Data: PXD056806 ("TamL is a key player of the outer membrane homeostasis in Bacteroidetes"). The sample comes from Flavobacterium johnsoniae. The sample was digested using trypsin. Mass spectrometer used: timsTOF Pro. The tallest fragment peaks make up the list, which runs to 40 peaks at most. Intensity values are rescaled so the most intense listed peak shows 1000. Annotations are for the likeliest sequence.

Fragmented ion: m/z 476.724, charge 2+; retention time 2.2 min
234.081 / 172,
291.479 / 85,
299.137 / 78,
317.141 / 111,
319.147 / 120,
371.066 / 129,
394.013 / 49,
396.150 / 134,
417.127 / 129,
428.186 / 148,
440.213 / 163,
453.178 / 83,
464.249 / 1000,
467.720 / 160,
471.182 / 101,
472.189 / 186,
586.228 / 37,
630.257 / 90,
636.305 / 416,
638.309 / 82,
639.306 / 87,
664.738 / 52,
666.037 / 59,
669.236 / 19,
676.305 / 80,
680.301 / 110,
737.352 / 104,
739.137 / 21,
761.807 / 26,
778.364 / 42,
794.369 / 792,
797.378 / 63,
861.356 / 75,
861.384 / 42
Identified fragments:
m/z 464.249: y4
m/z 636.305: y6 +GD
m/z 737.352: y7 +T
m/z 794.369: y8 +G
m/z 317.141: b4
m/z 299.137: b4-H2O
m/z 471.182: b6-H2O
m/z 467.720: precursor-H2O^2
Suggested sequence: GTGTGDPGYK
ID confidence: probable
Modified residues: none | Elemental formula: C40H61N11O16 | Calculated monoisotopic mass: 951.4298 Da | Share of listed intensity explained: 55% | Backbone bonds with an ion: 4 of 9 | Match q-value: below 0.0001 | Order not shown by the fragments: G1-T2, G5-D6, P7-K10